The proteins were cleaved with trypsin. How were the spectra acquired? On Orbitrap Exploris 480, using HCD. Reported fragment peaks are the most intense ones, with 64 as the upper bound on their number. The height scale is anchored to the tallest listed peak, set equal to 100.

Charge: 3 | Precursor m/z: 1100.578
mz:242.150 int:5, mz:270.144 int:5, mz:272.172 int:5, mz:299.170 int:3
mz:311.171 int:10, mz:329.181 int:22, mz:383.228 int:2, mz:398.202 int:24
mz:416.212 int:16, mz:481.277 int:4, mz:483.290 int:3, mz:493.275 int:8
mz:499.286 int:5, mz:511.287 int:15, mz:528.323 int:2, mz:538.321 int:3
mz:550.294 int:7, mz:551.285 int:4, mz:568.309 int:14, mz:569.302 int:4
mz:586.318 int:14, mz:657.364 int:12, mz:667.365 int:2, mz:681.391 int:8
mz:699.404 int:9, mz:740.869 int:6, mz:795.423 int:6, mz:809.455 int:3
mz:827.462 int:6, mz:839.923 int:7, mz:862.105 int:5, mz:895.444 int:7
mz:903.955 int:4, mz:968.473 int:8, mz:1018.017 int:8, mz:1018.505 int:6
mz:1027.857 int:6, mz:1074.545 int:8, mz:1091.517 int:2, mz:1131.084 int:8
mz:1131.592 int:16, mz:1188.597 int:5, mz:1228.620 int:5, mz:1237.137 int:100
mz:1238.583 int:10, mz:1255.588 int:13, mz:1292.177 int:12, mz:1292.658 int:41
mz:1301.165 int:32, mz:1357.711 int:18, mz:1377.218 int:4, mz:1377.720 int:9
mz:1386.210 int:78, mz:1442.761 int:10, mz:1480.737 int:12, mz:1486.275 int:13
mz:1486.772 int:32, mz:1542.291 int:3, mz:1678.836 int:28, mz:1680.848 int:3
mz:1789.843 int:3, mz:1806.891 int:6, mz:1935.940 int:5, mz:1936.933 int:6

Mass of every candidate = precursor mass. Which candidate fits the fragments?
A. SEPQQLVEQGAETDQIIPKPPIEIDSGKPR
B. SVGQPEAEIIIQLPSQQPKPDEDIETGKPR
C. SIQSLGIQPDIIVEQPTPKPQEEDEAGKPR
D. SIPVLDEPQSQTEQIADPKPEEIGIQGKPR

Option C.

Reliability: 0.99
Fragment ions:
- 272.172: y2
- 528.323: y5
- 657.364: y6
- 1255.588: y11
- 1480.737: y13
- 740.869: y13++
- 1678.836: y15
- 839.923: y15++
- 1806.891: y16
- 903.955: y16++
- 1935.940: y17
- 968.473: y17++
- 1018.017: y18++
- 1074.545: y19++
- 1131.084: y20++
- 1188.597: y21++
- 1237.137: y22++
- 1301.165: y23++
- 1357.711: y24++
- 1386.210: y25++
- 1442.761: y26++
- 1486.275: y27++
- 329.181: b3
- 416.212: b4
- 586.318: b6
- 699.404: b7
- 827.462: b8
- 1238.583: y11-NH3
- 1789.843: y16-NH3
- 895.444: y16-NH3++
- 1228.620: y22-NH3++
- 1292.658: y23-NH3++
- 1377.218: y25-H2O++
- 311.171: b3-H2O
- 398.202: b4-H2O
- 511.287: b5-H2O
- 568.309: b6-H2O
- 569.302: b6-NH3
- 681.391: b7-H2O
- 809.455: b8-H2O
- 242.150: int(IQ)
- 299.170: int(GIQ)
- 538.321: int(PDIIV)
- 667.365: int(PDIIVE)
- 1131.592: y20++ M+1
- 1377.720: y25-H2O++ M+1
- 1486.772: y27++ M+1
- 1936.933: y17 M+1